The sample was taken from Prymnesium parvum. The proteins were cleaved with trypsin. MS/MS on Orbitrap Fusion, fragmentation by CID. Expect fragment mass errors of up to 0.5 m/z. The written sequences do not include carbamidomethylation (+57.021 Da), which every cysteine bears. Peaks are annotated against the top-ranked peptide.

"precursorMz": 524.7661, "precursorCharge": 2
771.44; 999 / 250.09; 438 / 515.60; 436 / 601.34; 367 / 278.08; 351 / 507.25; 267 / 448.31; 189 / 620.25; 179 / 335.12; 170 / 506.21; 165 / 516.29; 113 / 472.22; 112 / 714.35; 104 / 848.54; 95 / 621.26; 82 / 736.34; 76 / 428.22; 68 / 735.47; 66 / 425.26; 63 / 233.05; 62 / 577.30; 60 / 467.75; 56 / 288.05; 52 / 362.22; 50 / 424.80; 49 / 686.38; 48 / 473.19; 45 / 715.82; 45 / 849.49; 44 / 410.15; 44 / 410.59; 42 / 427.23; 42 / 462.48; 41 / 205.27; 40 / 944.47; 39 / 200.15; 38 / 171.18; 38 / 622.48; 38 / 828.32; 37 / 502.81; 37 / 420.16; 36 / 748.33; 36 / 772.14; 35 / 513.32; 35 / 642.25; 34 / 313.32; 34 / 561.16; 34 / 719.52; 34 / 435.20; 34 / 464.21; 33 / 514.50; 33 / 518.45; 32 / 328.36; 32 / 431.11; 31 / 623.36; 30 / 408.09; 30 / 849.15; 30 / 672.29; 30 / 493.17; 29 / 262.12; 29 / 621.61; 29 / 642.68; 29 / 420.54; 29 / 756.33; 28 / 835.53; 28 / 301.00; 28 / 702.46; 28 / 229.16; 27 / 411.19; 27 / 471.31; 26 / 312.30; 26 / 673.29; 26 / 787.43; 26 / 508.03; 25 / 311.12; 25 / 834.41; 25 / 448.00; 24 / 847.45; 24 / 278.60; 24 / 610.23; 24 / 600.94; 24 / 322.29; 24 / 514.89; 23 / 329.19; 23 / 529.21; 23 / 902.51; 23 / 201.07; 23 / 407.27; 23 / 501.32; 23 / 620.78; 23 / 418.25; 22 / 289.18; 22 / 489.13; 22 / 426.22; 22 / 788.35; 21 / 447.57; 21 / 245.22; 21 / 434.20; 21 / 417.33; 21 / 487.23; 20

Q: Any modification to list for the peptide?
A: No.

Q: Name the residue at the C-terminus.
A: It is lysine (K).

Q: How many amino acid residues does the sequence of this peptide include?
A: Residues: 9.

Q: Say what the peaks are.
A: 262.12: y2 +DK, 472.22: y4 +PI, 601.34: y5 +E, 714.35: y6 +I, 771.44: y7 +G, 278.08: b2 +NY, 335.12: b3 +G, 448.31: b4 +I, 577.30: b5 +E, 787.43: b7 +PI, 902.51: b8 +D, 250.09: a2, 515.60: p-H2O(2+), 473.19: y4 isotope

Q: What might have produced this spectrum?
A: NYGIEPIDK
Probability correct: 99%